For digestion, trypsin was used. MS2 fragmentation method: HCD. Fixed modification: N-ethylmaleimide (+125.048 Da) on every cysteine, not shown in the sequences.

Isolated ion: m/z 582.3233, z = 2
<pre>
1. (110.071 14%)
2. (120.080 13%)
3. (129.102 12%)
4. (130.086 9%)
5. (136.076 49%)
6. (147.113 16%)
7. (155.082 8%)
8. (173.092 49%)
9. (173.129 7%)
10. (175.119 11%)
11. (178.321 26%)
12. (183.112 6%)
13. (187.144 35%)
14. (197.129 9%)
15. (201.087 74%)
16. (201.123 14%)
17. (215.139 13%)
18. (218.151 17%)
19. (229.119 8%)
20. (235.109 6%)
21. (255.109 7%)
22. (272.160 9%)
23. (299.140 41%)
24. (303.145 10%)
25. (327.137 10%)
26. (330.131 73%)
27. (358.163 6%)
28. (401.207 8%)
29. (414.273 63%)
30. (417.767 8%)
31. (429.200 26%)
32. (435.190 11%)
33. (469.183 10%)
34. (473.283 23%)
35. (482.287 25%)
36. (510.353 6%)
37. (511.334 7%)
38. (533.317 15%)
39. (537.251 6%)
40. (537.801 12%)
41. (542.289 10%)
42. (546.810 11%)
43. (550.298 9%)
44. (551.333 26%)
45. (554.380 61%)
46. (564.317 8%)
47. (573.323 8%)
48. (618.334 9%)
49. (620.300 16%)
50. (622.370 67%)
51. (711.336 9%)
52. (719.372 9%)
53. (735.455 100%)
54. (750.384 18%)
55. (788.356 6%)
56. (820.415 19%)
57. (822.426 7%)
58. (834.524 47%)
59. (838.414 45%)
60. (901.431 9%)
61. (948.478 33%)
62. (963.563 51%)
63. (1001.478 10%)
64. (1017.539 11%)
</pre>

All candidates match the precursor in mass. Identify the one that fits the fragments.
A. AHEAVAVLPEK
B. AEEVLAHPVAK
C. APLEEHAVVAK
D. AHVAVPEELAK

Which one? B, AEEVLAHPVAK. Matches (b and y ions) = 3 for A, 17 for B, 4 for C and 4 for D.

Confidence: secure
Identified fragments:
* 147.113 = y1
* 218.151 = y2
* 414.273 = y4
* 551.333 = y5
* 622.370 = y6
* 735.455 = y7
* 834.524 = y8
* 417.767 = y8++
* 963.563 = y9
* 482.287 = y9++
* 546.810 = y10++
* 201.087 = b2
* 330.131 = b3
* 429.200 = b4
* 542.289 = b5
* 750.384 = b7
* 1017.539 = b10
* 129.102 = y1-H2O
* 130.086 = y1-NH3
* 201.123 = y2-NH3
* 473.283 = y9-H2O++
* 537.801 = y10-H2O++
* 173.092 = a2
* 401.207 = a4
* 573.323 = precursor-H2O++
* 197.129 = int(PV)
* 229.119 = int(EV)
* 358.163 = int(EEV)
* 110.071 = imm(H)